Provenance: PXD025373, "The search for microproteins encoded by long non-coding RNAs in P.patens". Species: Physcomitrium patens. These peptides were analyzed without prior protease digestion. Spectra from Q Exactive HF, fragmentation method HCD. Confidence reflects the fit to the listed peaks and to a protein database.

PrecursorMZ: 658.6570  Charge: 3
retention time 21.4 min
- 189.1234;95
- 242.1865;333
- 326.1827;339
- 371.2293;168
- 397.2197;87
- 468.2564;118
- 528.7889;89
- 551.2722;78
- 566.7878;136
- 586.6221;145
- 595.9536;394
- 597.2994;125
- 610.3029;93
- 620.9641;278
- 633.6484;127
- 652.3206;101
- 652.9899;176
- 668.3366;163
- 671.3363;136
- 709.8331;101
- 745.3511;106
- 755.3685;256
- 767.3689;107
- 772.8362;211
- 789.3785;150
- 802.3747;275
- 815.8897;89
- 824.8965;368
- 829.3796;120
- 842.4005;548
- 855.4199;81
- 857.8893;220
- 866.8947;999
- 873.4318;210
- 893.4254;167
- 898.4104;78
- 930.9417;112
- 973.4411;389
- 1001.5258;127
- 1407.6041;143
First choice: LKENADTTKMSSAEAAHLG (confident, 99%)
Molecular formula: C81H136N24O31S
Theoretical neutral mass: 1972.9524 Da
Error: -1.6 ppm
Share of listed intensity explained: 80%
Neutral mass: 1972.949 Da
Residues whose order the peaks leave open: L18-G19
Interpreted peaks: 189.12 y2 | 242.19 b2 | 326.18 y3 | 371.23 b3 | 397.22 y4 | 468.26 y5 | 551.27 y11(2+) | 566.79 b10(2+) | 597.30 y6 | 610.30 b11(2+) | 620.96 y18(3+) | 652.32 y13(2+) | 668.34 y7 | 671.34 b6 | 709.83 y14(2+) | 745.35 y15(2+) | 755.37 y8 | 789.38 b15(2+) | 802.37 y16(2+) | 815.89 b16-H2O(2+) | 824.90 b16(2+) | 842.40 y9 | 855.42 b8-H2O | 857.89 y17-H2O(2+) | 866.89 y17(2+) | 873.43 b8 | 893.43 b17(2+) | 930.94 y18(2+) | 973.44 y10 | 1001.53 b9